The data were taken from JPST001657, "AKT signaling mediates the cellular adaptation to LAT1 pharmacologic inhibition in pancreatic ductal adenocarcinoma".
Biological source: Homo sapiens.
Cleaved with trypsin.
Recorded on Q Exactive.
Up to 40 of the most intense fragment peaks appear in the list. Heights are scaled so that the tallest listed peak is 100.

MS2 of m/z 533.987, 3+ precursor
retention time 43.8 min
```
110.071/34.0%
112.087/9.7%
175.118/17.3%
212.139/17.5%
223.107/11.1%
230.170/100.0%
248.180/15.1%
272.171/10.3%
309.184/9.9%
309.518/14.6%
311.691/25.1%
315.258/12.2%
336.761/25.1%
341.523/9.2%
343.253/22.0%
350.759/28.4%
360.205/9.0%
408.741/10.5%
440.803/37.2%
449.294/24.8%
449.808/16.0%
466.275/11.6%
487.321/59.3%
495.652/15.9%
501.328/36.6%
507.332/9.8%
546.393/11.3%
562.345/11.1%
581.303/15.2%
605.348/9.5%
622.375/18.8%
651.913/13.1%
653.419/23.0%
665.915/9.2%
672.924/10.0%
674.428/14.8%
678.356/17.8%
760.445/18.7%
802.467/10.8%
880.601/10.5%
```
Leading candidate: (tmt)-LK(tmt)PT(ph)PPRPR
Reliability: 99%
Mods: a TMT 6/10/11-plex tag on the N-terminus, a TMT 6/10/11-plex tag on K2 and phosphorylation on T4; Intensity explained: 44%; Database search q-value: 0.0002; From protein: Protein spire homolog 1 (SPIRE1, Q08AE8); Position in protein: 359-367; Species: Homo sapiens; Neutral mass: 1598.939 Da; Stretches of unproven order: P3-T4, P5-R7
Assignments:
m/z 112.09: Imm-R-NH3
m/z 175.12: y1
m/z 230.17: intact tag
m/z 272.17: y2
m/z 311.69: y5++
m/z 315.26: a1
m/z 343.25: b1
m/z 350.76: b2++
m/z 440.80: b4-H3PO4++
m/z 501.33: prec-H3PO4+++
m/z 605.35: y5-NH3
m/z 622.38: y5
m/z 802.47: y7-H3PO4
m/z 880.60: b4-H3PO4